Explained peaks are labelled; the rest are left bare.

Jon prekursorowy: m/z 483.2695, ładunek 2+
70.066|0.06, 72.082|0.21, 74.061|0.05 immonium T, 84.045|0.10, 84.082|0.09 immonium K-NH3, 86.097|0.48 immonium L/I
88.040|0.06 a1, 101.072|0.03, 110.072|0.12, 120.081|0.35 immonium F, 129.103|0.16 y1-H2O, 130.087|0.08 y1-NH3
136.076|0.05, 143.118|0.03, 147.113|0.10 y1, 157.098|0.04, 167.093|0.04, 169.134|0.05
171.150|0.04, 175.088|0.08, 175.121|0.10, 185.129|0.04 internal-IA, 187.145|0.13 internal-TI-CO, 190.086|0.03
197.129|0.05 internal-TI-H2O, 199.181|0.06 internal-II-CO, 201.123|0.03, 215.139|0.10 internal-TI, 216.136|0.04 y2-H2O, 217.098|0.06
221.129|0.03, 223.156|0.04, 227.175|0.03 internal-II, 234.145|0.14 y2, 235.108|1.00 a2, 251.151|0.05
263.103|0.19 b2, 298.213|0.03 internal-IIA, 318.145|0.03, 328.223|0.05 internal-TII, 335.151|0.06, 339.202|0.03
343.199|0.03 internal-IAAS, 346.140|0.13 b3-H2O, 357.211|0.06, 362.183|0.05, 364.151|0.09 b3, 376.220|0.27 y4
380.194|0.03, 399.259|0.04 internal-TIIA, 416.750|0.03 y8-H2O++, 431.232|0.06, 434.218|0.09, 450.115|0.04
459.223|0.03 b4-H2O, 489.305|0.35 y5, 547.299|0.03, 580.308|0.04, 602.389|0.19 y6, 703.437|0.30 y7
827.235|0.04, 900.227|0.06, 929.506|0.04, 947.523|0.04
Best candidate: DFTIIAASK, very strong
Modified residues: none | Calculated monoisotopic mass: 964.5229 Da | Intensity explained: 71% | Cleavages seen: 6 of 8 | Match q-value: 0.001 | Protein's organism: Sordaria macrospora

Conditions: Species: Sordaria macrospora. Conditions of this sample: material: mycelium; medium: Sordaria Westergaard's medium with 50 nM biotin and 40 mg/L arginine; time: 4 days growth; treatment: biotin boost 10 µM, 30 min; extract: biotin affinity purification (Strep-Tactin). Proteolytic enzyme: trypsin. Spectrometer: Q Exactive HF. Fragments with a clear isotope pattern were recalculated as singly charged ions.